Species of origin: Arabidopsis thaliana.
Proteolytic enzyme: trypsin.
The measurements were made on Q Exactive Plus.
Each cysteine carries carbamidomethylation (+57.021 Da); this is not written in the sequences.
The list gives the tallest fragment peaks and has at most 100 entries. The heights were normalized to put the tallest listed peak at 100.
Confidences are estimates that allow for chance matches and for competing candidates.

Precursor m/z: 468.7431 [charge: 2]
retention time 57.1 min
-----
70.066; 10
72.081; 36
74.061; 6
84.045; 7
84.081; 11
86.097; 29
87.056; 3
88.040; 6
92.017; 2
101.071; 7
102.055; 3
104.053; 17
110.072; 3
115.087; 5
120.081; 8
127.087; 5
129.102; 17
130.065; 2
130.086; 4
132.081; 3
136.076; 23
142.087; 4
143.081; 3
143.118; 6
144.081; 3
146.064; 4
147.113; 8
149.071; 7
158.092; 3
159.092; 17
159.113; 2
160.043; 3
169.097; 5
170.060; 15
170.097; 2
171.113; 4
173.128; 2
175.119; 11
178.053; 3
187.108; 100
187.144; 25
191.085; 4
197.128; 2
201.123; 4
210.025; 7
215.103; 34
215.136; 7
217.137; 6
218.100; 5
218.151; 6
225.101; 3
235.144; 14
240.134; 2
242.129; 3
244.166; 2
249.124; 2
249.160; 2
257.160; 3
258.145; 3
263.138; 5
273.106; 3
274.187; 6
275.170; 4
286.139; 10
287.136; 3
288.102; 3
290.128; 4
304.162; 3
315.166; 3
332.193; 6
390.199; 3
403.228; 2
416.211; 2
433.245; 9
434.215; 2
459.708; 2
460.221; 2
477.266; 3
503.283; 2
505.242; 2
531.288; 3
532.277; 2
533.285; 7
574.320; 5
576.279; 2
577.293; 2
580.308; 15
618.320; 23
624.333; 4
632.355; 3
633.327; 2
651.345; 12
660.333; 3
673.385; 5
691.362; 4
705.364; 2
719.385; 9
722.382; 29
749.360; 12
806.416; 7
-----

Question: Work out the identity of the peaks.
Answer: 147.113 is y_1+ +K, 218.151 is y_2+ +A, 332.193 is y_3+ +N, 433.245 is y_4+ +T, 580.308 is y_5+ +F, 651.345 is y_6+ +A, 722.382 is y_7+ +A, 215.103 is b_2+ +DV, 286.139 is b_3+ +A, 129.102 is y_1-H2O+, 130.086 is y_1-NH3+, 201.123 is y_2-NH3+, 315.166 is y_3-NH3+, 416.211 is y_4-NH3+, 88.040 is a_1+, 187.108 is a_2+, 258.145 is a_3+, 287.136 is int(TNA), 72.081 is immonium V, 74.061 is immonium T, 84.081 is immonium K-NH3, 87.056 is immonium N, 120.081 is immonium F

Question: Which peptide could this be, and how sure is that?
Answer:
1) DVAAFTNAK - confident, 99%
Likely interfering peptide: WMSQEVR (2+, m/z 468.22): 175.119 is y_1+, 274.187 is y_2+, 403.228 is y_3+, 531.288 is y_4+, 618.320 is y_5+, 749.360 is y_6+